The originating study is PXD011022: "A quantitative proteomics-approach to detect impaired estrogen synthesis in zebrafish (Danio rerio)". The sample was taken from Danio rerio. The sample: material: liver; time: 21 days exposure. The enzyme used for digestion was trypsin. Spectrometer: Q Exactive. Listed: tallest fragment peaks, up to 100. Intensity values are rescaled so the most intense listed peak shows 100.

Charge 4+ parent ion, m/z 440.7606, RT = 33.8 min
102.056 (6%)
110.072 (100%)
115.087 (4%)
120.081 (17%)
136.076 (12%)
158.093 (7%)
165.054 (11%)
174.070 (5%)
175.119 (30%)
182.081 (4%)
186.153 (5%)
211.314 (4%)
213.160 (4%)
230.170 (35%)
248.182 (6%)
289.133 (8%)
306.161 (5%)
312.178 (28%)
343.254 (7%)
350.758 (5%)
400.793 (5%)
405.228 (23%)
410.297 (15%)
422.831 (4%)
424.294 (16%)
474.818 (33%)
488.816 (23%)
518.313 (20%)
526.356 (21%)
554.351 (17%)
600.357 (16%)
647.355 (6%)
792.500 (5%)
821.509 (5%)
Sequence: [TMT6plex]-IK[TMT6plex]FEHELVMR (very strong, 99%)
Molecular formula: C75[13C]8H136N18[15N]2O19S
Calculated mass: 1759.0220 Da
Mass error: -5.0 ppm
Intensity explained: 61%
Backbone bonds with an ion: 9 of 9
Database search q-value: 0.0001
Protein: Keratin 94 (krt94, Q05AL9)
Residues: 183-192
Species: Danio rerio
Observed mass: 1759.013 Da
Order not fixed by the main ion series: none
Fragment assignments: 102.056 (imm E), 110.072 (imm H), 120.081 (imm F), 158.093 (y1-NH3+), 175.119 (y1+), 213.160 (int(LV)), 230.170 (tag ion), 289.133 (y2-NH3+), 306.161 (y2+), 343.254 (b1+), 350.758 (b2++), 405.228 (y3+), 424.294 (b3++), 488.816 (b4++), 518.313 (y4+), 647.355 (y5+)